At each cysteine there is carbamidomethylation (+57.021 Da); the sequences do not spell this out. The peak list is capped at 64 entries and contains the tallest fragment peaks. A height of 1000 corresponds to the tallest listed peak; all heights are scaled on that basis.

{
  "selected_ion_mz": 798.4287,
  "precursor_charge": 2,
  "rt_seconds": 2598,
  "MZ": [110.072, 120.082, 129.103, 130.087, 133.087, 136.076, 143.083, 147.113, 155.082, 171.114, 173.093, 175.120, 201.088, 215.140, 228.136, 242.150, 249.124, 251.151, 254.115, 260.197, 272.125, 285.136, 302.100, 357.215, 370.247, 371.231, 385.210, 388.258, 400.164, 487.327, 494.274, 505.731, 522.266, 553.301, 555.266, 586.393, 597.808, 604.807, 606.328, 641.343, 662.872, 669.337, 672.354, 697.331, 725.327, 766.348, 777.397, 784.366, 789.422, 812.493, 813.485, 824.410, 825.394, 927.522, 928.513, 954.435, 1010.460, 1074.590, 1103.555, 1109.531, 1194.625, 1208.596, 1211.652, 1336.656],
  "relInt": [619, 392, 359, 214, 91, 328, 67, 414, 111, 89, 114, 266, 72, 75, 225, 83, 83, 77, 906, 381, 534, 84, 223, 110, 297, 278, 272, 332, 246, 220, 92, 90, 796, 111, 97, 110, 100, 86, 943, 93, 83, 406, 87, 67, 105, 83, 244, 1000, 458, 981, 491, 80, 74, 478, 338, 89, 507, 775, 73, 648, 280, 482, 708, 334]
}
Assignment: (ac)-TQIHFDPEVVQIK (confidence 99%)
Calculated monoisotopic mass: 1594.8355 Da | Precursor mass error: +4.6 ppm | Explained intensity: 83% | Bond coverage: 10 of 12 | Taxon: Homo sapiens | Order not shown by the fragments: T1-Q2, P7-E8
Assigned peaks: b(6) (784.366), y(7) (812.493), y(10)++ (606.328), b(2)-H2O (254.115), b(4) (522.266), y(9) (1074.590), y(10) (1211.652), b(9) (1109.531), immonium H (110.072), b(2) (272.125), b(8) (1010.460), b(10) (1208.596), y(8) (927.522), p-H2O++ (789.422), y(1) (147.113), b(5) (669.337), immonium F (120.082), y(2) (260.197), y(1)-H2O (129.103), b(11) (1336.656), y(3) (388.258), y(3)-H2O (370.247), y(10)-NH3 (1194.625), y(3)-NH3 (371.231), b(3) (385.210), internal HFD (400.164), internal VQ (228.136), y(4) (487.327), y(1)-NH3 (130.087), internal PEVVQ (553.301), a(3) (357.215), y(5) (586.393), y(10)-NH3++ (597.808), b(9)++ (555.266), a(5) (641.343), a(4) (494.274), b(8)++ (505.731), b(10)++ (604.807), internal HF (285.136), y(11)++ (662.872), b(6)-H2O (766.348), internal QI (242.150), internal IH (251.151)

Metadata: The sample comes from Homo sapiens. Proteolytic enzyme: trypsin. The spectra were recorded with HCD fragmentation.